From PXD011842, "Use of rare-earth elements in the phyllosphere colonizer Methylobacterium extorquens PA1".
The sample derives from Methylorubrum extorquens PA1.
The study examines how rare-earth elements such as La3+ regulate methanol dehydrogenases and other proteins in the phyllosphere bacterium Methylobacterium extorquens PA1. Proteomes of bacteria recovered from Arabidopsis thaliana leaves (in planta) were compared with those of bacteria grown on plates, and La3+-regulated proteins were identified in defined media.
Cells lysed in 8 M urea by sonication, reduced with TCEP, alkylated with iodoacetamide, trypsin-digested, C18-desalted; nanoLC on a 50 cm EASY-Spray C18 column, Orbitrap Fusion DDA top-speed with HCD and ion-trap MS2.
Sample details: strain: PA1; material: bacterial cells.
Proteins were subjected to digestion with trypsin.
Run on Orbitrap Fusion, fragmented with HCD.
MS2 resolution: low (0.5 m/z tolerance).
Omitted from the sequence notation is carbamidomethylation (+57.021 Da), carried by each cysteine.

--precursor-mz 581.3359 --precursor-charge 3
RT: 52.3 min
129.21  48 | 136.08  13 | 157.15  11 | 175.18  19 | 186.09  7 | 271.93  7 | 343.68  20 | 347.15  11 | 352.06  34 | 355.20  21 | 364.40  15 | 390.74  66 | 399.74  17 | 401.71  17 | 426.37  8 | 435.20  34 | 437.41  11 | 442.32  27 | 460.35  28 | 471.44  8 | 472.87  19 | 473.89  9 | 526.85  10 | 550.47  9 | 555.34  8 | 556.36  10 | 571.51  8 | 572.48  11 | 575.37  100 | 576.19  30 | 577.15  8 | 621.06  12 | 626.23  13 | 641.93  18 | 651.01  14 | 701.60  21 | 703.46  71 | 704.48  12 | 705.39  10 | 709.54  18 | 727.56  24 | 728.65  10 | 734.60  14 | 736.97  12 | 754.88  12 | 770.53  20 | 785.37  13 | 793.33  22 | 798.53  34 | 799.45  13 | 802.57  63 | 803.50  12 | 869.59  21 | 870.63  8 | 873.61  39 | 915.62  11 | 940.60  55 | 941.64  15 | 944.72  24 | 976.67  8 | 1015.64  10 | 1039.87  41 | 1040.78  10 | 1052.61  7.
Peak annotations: y(1) 175.18; y(3) 347.15; y(4) 460.35; y(5) 575.37; y(6) 703.46; y(7) 802.57; y(8) 873.61; y(8)^2 437.41; y(9) 944.72; y(10) 1015.64; y(13)^2 651.01; b(4) 442.32; b(5) 555.34; b(7) 727.56; b(7)^2 364.40; b(8) 798.53; b(8)^2 399.74; b(9) 869.59; b(9)^2 435.20; b(10) 940.60; y(1)-H2O 157.15; b(7)-H2O 709.54; b(9)-H2O^2 426.37; a(1) 129.21; a(2) 186.09; y(9)^2 or y(14)^3 472.87; b(13)^2 or y(13)-H2O^2 641.93; y(5) isotope 576.19; y(6) isotope 704.48; b(7) isotope 728.65; b(8) isotope 799.45; y(7) isotope 803.50; b(9) isotope 870.63; b(10) isotope 941.64
Leading candidate: RGIDLATAAAVKDITAR
Estimated probability: 0.99
Formula: C74H132N24O24
Monoisotopic mass: 1740.9846 Da
Explained intensity: 64%
Backbone bonds with an ion: 11 of 16
Precursor neutral mass: 1740.986 Da
Order taken from the database: R1-D4, A6-T7, T15-A16